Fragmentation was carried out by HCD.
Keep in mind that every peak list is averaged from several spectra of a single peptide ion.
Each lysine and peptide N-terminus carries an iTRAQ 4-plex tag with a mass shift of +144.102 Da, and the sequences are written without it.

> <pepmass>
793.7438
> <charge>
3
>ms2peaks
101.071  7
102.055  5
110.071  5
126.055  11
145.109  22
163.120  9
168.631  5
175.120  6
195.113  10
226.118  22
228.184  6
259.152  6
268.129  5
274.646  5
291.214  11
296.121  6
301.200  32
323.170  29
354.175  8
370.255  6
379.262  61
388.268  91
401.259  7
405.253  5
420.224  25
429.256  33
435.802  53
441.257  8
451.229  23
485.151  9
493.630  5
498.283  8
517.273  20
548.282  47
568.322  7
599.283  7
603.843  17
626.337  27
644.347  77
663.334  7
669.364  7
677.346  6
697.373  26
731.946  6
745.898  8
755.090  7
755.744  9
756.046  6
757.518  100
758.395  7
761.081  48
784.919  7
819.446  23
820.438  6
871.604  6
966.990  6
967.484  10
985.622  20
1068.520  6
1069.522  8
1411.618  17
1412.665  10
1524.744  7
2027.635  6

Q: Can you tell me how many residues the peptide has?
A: Number of residues: 17.

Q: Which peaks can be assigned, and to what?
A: imm(Q) at 101.071; imm(E) at 102.055; whole tag at 145.109; int. QP at 226.118; b1 at 259.152; y1 at 291.214; y2-H2O at 370.255; y4 2+ at 379.262; y2 at 388.268; a3 at 401.259; b3 at 429.256; y5 2+ at 435.802; b4-H2O at 498.283; b5-H2O at 626.337; b5 at 644.347; y4 at 757.518; prec-H3PO4 3+ at 761.081; y12-H3PO4 2+ at 819.446; y6 at 985.622

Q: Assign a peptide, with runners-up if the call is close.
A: NGLSQPS[+79.9663]EEEVDIPKPK (secure)